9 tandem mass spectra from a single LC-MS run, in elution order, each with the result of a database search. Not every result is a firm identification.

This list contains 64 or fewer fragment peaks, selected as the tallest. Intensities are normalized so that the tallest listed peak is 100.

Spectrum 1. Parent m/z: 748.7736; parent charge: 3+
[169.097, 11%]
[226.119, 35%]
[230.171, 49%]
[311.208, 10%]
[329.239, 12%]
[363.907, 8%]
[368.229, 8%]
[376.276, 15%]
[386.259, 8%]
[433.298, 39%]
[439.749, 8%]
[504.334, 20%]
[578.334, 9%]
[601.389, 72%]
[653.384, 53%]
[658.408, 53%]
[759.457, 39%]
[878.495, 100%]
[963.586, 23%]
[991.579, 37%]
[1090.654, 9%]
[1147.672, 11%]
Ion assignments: 376.276 -> y1 +K[TMT6plex], 433.298 -> y2 +G, 504.334 -> y3 +A, 601.389 -> y4 +P, 658.408 -> y5 +G, 759.457 -> y6 +T, 329.239 -> b1 +[TMT6plex]-V, 386.259 -> b2 +G, 653.384 -> b5 +PP[Oxidation]G, 878.495 -> b8 +PAG, 991.579 -> b9 +I, 1090.654 -> b10 +V, 1147.672 -> b11 +G, 963.586 -> a9, 169.097 -> int(PA), 226.119 -> int(GPA), 230.171 -> tag ion
Interpretation: [TMT6plex]-VGPP[Oxidation]GPAGIVGPAGLTGPAGK[TMT6plex]
Chance of being right: 0.70
Other candidates: none of these (0.30)

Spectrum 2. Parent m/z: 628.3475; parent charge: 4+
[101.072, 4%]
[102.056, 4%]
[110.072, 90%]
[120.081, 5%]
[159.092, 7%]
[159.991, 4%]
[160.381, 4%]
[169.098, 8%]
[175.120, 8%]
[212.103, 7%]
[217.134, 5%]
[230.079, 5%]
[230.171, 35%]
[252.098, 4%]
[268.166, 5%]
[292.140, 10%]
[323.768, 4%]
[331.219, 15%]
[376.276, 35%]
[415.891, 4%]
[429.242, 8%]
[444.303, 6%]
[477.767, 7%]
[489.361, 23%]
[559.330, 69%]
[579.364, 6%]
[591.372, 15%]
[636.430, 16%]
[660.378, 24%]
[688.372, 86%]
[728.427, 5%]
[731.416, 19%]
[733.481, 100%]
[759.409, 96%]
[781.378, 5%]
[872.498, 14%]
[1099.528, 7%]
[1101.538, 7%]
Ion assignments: 376.276 -> y1 +K[TMT6plex], 489.361 -> y2 +I, 636.430 -> y3 +F, 733.481 -> y4 +P, 331.219 -> b1 +[TMT6plex]-T, 444.303 -> b2 +L, 559.330 -> b3 +D, 688.372 -> b4 +E, 759.409 -> b5 +A, 872.498 -> b6 +I, 660.378 -> a4, 731.416 -> a5, 212.103 -> int(NP), 230.079 -> int(DN), 292.140 -> int(PGH), 101.072 -> Imm-Q, 102.056 -> Imm-E, 110.072 -> Imm-H, 120.081 -> Imm-F, 230.171 -> tag ion
Interpretation: [TMT6plex]-TLDEAIQTGVDNPGHPFIK[TMT6plex]
Chance of being right: 0.90

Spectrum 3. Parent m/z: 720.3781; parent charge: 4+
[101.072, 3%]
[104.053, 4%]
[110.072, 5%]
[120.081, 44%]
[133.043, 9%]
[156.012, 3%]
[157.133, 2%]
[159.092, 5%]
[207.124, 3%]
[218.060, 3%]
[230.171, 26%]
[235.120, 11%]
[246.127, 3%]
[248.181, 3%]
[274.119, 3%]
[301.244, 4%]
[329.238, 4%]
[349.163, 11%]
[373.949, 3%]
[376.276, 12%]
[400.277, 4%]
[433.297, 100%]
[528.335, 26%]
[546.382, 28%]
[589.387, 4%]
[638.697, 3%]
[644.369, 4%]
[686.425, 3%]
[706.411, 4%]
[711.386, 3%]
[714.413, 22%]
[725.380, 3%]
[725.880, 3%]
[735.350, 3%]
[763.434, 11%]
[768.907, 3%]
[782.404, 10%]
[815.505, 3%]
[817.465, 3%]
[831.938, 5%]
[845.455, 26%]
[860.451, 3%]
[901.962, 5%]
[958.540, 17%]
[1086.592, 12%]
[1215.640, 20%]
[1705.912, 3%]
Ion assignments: 376.276 -> y1 +K[TMT6plex], 433.297 -> y2 +G, 546.382 -> y3 +I, 706.411 -> y4 +C[Carbamidomethyl], 763.434 -> y5 +G, 329.238 -> b1 +[TMT6plex]-V, 400.277 -> b2 +A, 528.335 -> b3 +Q, 714.413 -> b4 +W, 845.455 -> b5 +M, 958.540 -> b6 +I, 1086.592 -> b7 +Q, 1215.640 -> b8 +E, 725.380 -> b10(2+) +PH, 782.404 -> b11(2+) +N, 831.938 -> b12(2+) +V, 860.451 -> b13(2+) +G, 901.962 -> b14-H2O(2+), 301.244 -> a1, 817.465 -> a5, 207.124 -> int(PH-CO), 218.060 -> int(GC[Carbamidomethyl]), 235.120 -> int(PH), 349.163 -> int(PHN), 101.072 -> Imm-Q, 104.053 -> Imm-M, 110.072 -> Imm-H, 120.081 -> Imm-F, 133.043 -> Imm-C(cam), 159.092 -> Imm-W, 230.171 -> tag ion, 725.880 -> b10(2+) isotope
Interpretation: [TMT6plex]-VAQWMIQEPHNVGTFFGC[Carbamidomethyl]IGK[TMT6plex] isolated at M+1
Chance of being right: 0.99

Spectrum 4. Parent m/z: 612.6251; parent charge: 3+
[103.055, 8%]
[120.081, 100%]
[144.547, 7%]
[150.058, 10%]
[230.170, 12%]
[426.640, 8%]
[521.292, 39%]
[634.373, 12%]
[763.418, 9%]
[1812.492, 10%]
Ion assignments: 150.058 -> y1 +M, 521.292 -> b2 +[TMT6plex]-YQ, 634.373 -> b3 +L, 763.418 -> b4 +E, 120.081 -> Imm-F, 230.170 -> tag ion
Interpretation: [TMT6plex]-YQLESQEGFVEFM
Chance of being right: 0.90

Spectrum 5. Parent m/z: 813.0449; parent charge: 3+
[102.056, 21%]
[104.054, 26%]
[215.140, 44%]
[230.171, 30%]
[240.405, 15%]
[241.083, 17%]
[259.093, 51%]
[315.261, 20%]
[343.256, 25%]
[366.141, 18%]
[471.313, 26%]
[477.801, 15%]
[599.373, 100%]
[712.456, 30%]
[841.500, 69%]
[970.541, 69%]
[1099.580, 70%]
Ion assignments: 343.256 -> b1 +[TMT6plex]-I, 471.313 -> b2 +Q, 599.373 -> b3 +Q, 712.456 -> b4 +L, 841.500 -> b5 +E, 970.541 -> b6 +E, 1099.580 -> b7 +E, 315.261 -> a1, 241.083 -> int(EE-H2O), 259.093 -> int(EE), 102.056 -> Imm-E, 104.054 -> Imm-M, 230.171 -> tag ion
Interpretation: [TMT6plex]-IQQLEEELEEEQGNM[Oxidation]EML
Chance of being right: 0.55
Other candidates: [TMT6plex]-IQQLEEELEEEQGNMEM[Oxidation]L (0.35)

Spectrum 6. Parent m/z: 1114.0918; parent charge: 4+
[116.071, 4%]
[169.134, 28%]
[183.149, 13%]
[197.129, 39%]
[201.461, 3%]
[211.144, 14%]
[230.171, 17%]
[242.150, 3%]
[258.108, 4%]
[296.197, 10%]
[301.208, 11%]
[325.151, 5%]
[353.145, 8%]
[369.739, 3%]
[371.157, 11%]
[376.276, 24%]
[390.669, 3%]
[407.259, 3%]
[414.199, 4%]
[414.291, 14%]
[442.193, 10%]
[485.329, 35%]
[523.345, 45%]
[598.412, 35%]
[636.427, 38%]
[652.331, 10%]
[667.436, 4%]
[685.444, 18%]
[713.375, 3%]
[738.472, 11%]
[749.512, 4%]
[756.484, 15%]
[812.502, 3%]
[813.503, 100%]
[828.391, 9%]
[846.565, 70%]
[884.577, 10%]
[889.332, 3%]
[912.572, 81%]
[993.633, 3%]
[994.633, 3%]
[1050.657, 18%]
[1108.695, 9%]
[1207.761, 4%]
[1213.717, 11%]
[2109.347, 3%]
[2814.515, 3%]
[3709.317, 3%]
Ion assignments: 376.276 -> y1 +K[TMT6plex], 523.345 -> y2 +F, 636.427 -> y3 +I, 749.512 -> y4 +I, 846.565 -> y5 +P, 993.633 -> y6 +F, 1050.657 -> y7 +G, 1213.717 -> y8 +Y, 301.208 -> b1 +[TMT6plex]-A, 414.291 -> b2 +I, 485.329 -> b3 +A, 598.412 -> b4 +I, 685.444 -> b5 +S, 756.484 -> b6 +A, 813.503 -> b7 +G, 912.572 -> b8 +V, 1108.695 -> b10 +PV, 1207.761 -> b11 +V, 667.436 -> b5-H2O, 738.472 -> b6-H2O, 884.577 -> a8, 169.134 -> int(VP-CO), 183.149 -> int(PI-CO), 197.129 -> int(VP), 211.144 -> int(PI), 242.150 -> int(LQ), 258.108 -> int(QE), 296.197 -> int(VPV), 371.157 -> int(PGTD), 442.193 -> int(PGTDA), 230.171 -> tag ion, 994.633 -> y6 isotope
Interpretation: [TMT6plex]-AIAISAGVPVVPGTDAPISC[Carbamidomethyl]LQEAQEFSNSYGFPIIFK[TMT6plex] isolated at M+1
Chance of being right: 0.85
Other candidates: none of these (0.15)

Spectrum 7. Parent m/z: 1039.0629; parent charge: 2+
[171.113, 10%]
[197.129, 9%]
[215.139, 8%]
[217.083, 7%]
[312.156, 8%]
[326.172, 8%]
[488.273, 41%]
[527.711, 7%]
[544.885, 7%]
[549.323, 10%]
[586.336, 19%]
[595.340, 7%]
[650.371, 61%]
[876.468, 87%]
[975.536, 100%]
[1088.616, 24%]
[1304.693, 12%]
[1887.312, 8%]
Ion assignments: 549.323 -> b3 +[TMT6plex]-VGY, 650.371 -> b4 +T, 876.468 -> b6 +PE, 975.536 -> b7 +V, 1088.616 -> b8 +L, 1304.693 -> b10 +TD, 171.113 -> y2-H2O, 197.129 -> int(LT-H2O), 215.139 -> int(LT), 217.083 -> int(TD), 326.172 -> int(PEV)
Interpretation: [TMT6plex]-VGYTPEVLTDAVAELTVA
Chance of being right: 0.90

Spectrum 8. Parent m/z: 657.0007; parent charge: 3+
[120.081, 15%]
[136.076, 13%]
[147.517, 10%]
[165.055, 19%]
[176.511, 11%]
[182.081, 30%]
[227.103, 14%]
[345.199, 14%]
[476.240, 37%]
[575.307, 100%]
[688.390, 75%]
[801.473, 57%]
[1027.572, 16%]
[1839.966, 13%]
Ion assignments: 182.081 -> y1 +Y, 345.199 -> b1 +[TMT6plex]-D, 476.240 -> b2 +M, 575.307 -> b3 +V, 688.390 -> b4 +I, 801.473 -> b5 +L, 1027.572 -> b7 +PE, 227.103 -> int(PE), 136.076 -> Imm-Y
Interpretation: [TMT6plex]-DMVILPEMVGSMVGVY
Chance of being right: 0.90

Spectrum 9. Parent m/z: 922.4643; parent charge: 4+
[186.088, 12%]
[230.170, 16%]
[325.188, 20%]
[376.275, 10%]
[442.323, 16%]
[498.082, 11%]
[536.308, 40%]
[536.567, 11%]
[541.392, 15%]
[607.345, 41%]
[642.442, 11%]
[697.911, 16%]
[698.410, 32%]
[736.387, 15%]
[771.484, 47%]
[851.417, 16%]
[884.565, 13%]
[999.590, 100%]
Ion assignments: 376.275 -> y1 +K[TMT6plex], 536.308 -> y2 +C[Carbamidomethyl], 607.345 -> y3 +A, 736.387 -> y4 +E, 851.417 -> y5 +D, 442.323 -> b2 +[TMT6plex]-VI, 541.392 -> b3 +V, 642.442 -> b4 +T, 771.484 -> b5 +E, 884.565 -> b6 +I, 999.590 -> b7 +D, 186.088 -> int(NA), 325.188 -> int(PIN), 230.170 -> tag ion
Interpretation: [TMT6plex]-VIVTEIDPINALQAAM[Oxidation]EGYEVTTMDEAC[Carbamidomethyl]K[TMT6plex] isolated at M+1
Chance of being right: 0.55
Other candidates: [TMT6plex]-VIVTEIDPINALQAAMEGYEVTTM[Oxidation]DEAC[Carbamidomethyl]K[TMT6plex] isolated at M+1 (0.30); none of these (0.15)

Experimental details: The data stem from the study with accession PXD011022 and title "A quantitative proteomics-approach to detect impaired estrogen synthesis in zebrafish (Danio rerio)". The sample is from Danio rerio. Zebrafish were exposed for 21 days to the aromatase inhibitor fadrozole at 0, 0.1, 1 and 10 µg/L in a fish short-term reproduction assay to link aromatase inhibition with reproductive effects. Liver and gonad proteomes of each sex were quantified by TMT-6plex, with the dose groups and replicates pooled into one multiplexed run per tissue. Sample conditions: material: liver; time: 21 days exposure. The peptides result from digestion with trypsin. The instrument was Q Exactive.